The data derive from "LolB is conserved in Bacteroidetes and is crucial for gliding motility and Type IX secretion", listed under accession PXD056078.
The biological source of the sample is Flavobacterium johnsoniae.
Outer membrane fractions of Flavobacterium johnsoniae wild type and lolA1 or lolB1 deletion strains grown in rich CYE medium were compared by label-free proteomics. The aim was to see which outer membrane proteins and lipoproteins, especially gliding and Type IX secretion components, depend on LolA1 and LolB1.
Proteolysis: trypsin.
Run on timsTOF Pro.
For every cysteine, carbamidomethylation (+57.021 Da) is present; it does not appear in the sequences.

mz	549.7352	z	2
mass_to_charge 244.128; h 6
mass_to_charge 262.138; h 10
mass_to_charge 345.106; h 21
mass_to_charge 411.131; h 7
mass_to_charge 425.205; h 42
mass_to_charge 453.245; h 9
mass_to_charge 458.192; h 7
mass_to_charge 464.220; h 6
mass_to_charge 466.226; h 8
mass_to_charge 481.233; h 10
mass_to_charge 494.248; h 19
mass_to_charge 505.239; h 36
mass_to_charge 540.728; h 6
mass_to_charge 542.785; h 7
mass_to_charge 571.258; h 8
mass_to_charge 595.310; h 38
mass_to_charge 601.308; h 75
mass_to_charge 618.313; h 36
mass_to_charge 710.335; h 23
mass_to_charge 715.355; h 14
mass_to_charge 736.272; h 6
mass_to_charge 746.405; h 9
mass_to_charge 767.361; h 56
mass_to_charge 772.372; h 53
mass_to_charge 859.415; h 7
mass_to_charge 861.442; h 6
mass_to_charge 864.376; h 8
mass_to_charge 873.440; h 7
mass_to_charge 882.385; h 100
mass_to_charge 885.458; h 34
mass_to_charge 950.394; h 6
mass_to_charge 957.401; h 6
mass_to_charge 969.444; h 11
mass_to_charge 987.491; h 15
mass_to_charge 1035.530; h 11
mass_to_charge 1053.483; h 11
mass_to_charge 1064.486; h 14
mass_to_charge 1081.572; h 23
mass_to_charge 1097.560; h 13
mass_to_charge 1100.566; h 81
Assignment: DTDGDGIYDK
How sure: confident, 99%
Elemental formula: C45H67N11O21
Theoretical neutral mass: 1097.4513 Da
Bond coverage: 6 of 9
Ion assignments:
mass_to_charge 244.128; h 6; ann y2-H2O
mass_to_charge 262.138; h 10; ann y2
mass_to_charge 345.106; h 21; ann internal-DGDG
mass_to_charge 411.131; h 7; ann none
mass_to_charge 425.205; h 42; ann y3
mass_to_charge 453.245; h 9; ann none
mass_to_charge 458.192; h 7; ann none
mass_to_charge 464.220; h 6; ann none
mass_to_charge 466.226; h 8; ann none
mass_to_charge 481.233; h 10; ann none
mass_to_charge 494.248; h 19; ann none
mass_to_charge 505.239; h 36; ann none
mass_to_charge 540.728; h 6; ann prec-H2O++
mass_to_charge 542.785; h 7; ann none
mass_to_charge 571.258; h 8; ann none
mass_to_charge 595.310; h 38; ann y5
mass_to_charge 601.308; h 75; ann none
mass_to_charge 618.313; h 36; ann none
mass_to_charge 710.335; h 23; ann y6
mass_to_charge 715.355; h 14; ann none
mass_to_charge 736.272; h 6; ann none
mass_to_charge 746.405; h 9; ann none
mass_to_charge 767.361; h 56; ann y7
mass_to_charge 772.372; h 53; ann none
mass_to_charge 859.415; h 7; ann none
mass_to_charge 861.442; h 6; ann none
mass_to_charge 864.376; h 8; ann y8-H2O
mass_to_charge 873.440; h 7; ann none
mass_to_charge 882.385; h 100; ann y8
mass_to_charge 885.458; h 34; ann none
mass_to_charge 950.394; h 6; ann none
mass_to_charge 957.401; h 6; ann none
mass_to_charge 969.444; h 11; ann none
mass_to_charge 987.491; h 15; ann none
mass_to_charge 1035.530; h 11; ann none
mass_to_charge 1053.483; h 11; ann none
mass_to_charge 1064.486; h 14; ann none
mass_to_charge 1081.572; h 23; ann none
mass_to_charge 1097.560; h 13; ann none
mass_to_charge 1100.566; h 81; ann none